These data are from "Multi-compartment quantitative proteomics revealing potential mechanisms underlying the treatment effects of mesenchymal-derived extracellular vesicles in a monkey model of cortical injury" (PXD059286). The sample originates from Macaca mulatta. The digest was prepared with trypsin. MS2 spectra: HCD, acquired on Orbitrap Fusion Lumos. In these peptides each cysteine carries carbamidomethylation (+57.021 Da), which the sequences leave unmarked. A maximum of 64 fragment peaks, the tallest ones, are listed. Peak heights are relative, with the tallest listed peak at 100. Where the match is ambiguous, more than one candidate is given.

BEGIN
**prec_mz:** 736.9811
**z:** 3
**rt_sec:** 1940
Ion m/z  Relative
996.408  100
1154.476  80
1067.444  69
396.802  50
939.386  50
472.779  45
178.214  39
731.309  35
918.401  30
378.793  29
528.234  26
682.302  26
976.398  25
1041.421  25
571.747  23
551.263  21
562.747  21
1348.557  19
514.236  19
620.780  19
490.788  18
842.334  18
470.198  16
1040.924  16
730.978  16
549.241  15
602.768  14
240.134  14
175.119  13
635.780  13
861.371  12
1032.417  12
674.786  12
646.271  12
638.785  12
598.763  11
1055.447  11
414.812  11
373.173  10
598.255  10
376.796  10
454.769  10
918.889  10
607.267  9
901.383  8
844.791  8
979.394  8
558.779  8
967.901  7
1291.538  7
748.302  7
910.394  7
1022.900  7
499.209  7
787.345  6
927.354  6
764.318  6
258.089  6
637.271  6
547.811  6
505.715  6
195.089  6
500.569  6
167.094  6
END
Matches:
  KEDSCQLGHSAGPCMGMTSR: near certain
Mods: only the fixed ones | Chemical formula: C85H141N29O32S4 | Theoretical neutral mass: 2207.9180 Da | Residues the ladder does not order: S4-Q6, G16-S19
Assignments: internal GH-CO = 167.094; y1+ = 175.119; internal GH = 195.089; b2-H2O+ = 240.134; internal PC = 258.089; b3+ = 373.173; y8++ = 470.198; b9++ = 528.234; y5+ = 551.263; b10-H2O++ = 562.747; b10++ = 571.747; b11-H2O++ = 598.255; b11++ = 607.267; b12++ = 635.780; y12-H2O++ = 637.271; y12++ = 646.271; y13++ = 674.786; y6+ = 682.302; p-H2O+++ = 730.978; p-H2O+++ isotope = 731.309; b6+ = 748.302; b14++ = 764.318; y7+ = 842.334; b7+ = 861.371; b8-NH3+ = 901.383; b8+ = 918.401; y17++ = 918.889; y8+ = 939.386; y18++ = 976.398; y9+ = 996.408; y19-NH3++ = 1032.417; y19++ = 1040.924; y19++ isotope = 1041.421; b9+ = 1055.447; y10+ = 1067.444; y11+ = 1154.476; y12+ = 1291.538; y13+ = 1348.557